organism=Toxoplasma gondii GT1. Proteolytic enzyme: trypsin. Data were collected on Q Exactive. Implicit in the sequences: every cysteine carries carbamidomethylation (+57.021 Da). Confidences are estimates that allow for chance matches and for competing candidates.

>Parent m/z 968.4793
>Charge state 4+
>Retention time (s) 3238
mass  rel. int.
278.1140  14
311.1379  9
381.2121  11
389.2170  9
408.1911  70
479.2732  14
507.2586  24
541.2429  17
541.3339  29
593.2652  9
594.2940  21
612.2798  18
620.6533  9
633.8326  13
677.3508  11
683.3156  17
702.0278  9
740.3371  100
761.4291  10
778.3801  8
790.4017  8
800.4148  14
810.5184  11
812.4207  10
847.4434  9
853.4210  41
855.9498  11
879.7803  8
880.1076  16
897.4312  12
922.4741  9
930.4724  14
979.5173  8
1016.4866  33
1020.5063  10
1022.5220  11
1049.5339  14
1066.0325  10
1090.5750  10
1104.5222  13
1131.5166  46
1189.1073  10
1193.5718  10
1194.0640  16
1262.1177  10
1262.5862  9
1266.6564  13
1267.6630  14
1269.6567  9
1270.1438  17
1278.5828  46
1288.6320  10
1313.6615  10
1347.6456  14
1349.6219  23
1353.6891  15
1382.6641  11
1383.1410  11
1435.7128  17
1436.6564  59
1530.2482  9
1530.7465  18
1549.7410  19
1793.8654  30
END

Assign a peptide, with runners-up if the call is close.
FAPYFVSPVVAGLHPETHQPFLSAFDYIGAACYAK (near certain, 99%)

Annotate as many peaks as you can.
381.2121,y3+
541.2429,y4+
612.2798,y5+
683.3156,y6+
740.3371,y7+
853.4210,y8+
1016.4866,y9+
1131.5166,y10+
1278.5828,y11+
1349.6219,y12+
1436.6564,y13+
1549.7410,y14+
1793.8654,y16+
897.4312,y16++
1193.5718,y21++
1382.6641,y25++
1530.2482,y28++
1020.5063,y28+++
1049.5339,y29+++
812.4207,b22+++
847.4434,b16-H2O++
1288.6320,b24-NH3++
311.1379,internal YF
408.1911,internal PYF
507.2586,internal PYFV
593.2652,internal PETHQ
594.2940,internal PYFVS
1194.0640,y21++ M+1
1530.7465,y28++ M+1

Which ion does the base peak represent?
At m/z 740.3371 the ion is y7+, which denotes the last 7 residues (GAACYAK), charge 1+.